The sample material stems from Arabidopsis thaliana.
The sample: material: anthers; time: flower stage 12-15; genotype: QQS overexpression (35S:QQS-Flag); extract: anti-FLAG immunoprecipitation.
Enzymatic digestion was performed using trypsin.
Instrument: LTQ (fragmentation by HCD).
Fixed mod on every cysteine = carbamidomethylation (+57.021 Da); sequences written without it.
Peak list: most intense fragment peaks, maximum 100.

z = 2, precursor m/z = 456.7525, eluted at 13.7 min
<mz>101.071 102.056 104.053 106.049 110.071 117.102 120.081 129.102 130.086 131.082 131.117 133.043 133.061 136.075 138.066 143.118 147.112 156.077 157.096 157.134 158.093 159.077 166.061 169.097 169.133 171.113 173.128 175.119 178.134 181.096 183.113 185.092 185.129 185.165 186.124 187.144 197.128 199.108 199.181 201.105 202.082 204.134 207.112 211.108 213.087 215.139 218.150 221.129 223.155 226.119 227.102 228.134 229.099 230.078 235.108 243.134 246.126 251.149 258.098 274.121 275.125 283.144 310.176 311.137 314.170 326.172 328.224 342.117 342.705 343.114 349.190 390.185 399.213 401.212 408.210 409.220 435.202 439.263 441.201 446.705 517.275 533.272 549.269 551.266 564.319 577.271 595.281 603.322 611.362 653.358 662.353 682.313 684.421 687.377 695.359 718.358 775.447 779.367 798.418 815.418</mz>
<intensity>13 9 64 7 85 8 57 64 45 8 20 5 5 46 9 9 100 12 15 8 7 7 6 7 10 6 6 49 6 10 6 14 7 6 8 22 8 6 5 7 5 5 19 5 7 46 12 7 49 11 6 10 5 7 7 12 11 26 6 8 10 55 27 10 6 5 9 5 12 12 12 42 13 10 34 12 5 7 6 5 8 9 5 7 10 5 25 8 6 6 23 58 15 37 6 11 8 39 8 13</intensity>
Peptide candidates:
  HILAEMAK | 0.99
Matched intensity: 31%; Backbone bonds with an ion: 5 of 7; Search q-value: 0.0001; Residues the ladder does not order: H1-I2, A4-E5
Explained peaks: y1 = 147.112, y2 = 218.150, y3 = 349.190, y5 = 549.269, y6 = 662.353, b2 = 251.149, b5 = 564.319, b6 = 695.359, y1-H2O = 129.102, y1-NH3 = 130.086, a2 = 223.155, int. LAE = 314.170, imm E = 102.056, imm M = 104.053, imm H = 110.071